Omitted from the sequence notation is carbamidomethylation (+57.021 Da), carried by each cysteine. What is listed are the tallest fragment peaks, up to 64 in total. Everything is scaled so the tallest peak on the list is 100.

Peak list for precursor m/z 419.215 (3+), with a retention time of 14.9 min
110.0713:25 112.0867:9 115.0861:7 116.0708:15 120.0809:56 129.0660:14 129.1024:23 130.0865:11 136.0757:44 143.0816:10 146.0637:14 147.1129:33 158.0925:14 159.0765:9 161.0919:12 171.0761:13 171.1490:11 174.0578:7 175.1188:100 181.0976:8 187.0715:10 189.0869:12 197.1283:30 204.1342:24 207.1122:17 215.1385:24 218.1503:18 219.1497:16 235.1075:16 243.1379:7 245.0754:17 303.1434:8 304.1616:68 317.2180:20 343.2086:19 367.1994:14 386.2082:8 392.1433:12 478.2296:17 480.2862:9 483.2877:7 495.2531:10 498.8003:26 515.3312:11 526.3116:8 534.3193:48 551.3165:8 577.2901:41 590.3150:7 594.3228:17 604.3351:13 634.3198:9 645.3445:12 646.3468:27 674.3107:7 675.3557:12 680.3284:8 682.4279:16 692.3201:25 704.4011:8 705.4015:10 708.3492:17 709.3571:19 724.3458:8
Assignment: EIGEATEHLTR, probable
Modifications: none
Formula: C52H86N16O20
Backbone bonds with an ion: 3 of 10
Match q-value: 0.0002
Species: Bos taurus
Neutral mass: 1254.623 Da
Fragment ions: 110.0713 imm. H; 112.0867 imm. R-NH3; 158.0925 y(1)-NH3; 175.1188 y(1); 215.1385 a(2); 243.1379 b(2); 526.3116 y(4)

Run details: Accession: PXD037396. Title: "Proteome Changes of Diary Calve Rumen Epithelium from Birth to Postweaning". Material from Bos taurus was analysed. Sample conditions: strain: Holstein; material: rumen epithelium. Protein cleavage by trypsin. Acquisition details: instrument Q Exactive HF, fragmentation HCD.